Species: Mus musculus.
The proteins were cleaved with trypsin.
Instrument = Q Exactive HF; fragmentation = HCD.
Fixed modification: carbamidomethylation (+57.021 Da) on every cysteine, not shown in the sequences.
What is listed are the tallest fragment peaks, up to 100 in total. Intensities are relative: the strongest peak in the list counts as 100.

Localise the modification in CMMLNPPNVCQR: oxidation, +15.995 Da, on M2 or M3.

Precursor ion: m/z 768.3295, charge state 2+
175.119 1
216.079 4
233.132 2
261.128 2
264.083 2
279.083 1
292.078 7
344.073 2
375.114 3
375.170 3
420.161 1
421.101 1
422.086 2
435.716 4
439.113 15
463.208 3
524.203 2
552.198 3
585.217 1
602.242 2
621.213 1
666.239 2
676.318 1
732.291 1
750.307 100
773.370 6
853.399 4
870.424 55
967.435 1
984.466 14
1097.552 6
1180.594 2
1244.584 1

When tested against b_2 at 292.078 and y_10 at 1244.584, the placement at M3 holds and the placement at M2 does not. The modified site is M3, giving CMM[+15.9949]LNPPNVCQR.

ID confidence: 0.99
Fragment matches: y_1 175.119 | int(M[+15.9949]L-CO) 233.132 | int(M[+15.9949]L) 261.128 | a_2 264.083 | int(MM[+15.9949]) 279.083 | b_2 292.078 | b_3-CH4SO 375.114 | int(M[+15.9949]LN) 375.170 | b_3-H2O 421.101 | y_7^2 435.716 | b_3 439.113 | y_3 463.208 | a_4 524.203 | b_4 552.198 | b_5-CH4SO 602.242 | b_5 666.239 | y_5 676.318 | y_6 773.370 | y_7-NH3 853.399 | y_7 870.424 | y_8-NH3 967.435 | y_8 984.466 | y_9 1097.552 | y_10-CH4SO 1180.594 | y_10 1244.584